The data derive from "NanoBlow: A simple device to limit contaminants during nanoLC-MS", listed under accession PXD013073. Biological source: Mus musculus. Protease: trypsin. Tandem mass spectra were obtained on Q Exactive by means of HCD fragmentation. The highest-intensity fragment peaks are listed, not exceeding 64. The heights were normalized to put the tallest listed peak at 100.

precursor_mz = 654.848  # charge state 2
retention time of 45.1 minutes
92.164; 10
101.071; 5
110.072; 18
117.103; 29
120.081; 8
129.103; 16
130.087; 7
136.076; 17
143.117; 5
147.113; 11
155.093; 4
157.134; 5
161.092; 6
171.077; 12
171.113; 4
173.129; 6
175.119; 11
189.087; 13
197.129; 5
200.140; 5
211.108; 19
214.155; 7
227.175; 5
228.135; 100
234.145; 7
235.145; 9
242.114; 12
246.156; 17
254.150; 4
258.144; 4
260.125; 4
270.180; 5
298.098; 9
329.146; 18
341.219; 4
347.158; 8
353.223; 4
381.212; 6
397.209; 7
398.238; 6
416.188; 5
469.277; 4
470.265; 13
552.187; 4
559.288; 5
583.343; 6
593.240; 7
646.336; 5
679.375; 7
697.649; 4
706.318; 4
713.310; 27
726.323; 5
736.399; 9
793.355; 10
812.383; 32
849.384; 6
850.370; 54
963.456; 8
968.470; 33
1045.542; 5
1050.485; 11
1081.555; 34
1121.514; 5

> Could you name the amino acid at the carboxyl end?
Lysine, K.

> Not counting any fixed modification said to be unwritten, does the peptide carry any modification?
No.

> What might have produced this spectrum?
1. VQIGVVGGSDYSK (very strong, 99%)

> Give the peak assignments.
immonium Q at 101.07, y1-H2O at 129.10, y1-NH3 at 130.09, immonium Y at 136.08, IG-CO internal at 143.12, y1 at 147.11, IG internal at 171.11, a2 at 200.14, b2-NH3 at 211.11, b2 at 228.14, y2 at 234.15, IGV internal at 270.18, b3 at 341.22, b4-NH3 at 381.21, y3 at 397.21, b4 at 398.24, precursor-NH3^2+ at 646.34, y7 at 713.31, y8 at 812.38, y10 at 968.47, y11 at 1081.56

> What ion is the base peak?
The peak at m/z 228.135 is the ion b2, which here means the first 2 residues (VQ), charge 1+.

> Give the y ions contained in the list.
y1, y2, y3, y7, y8, y10 and y11.

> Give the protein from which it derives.
Phosphomannomutase 1 (Pmm1, O35621), residues 46 to 58.

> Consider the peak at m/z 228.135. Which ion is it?
The identity of the m/z 228.135 peak is b2: the first 2 residues (VQ), charge 1+.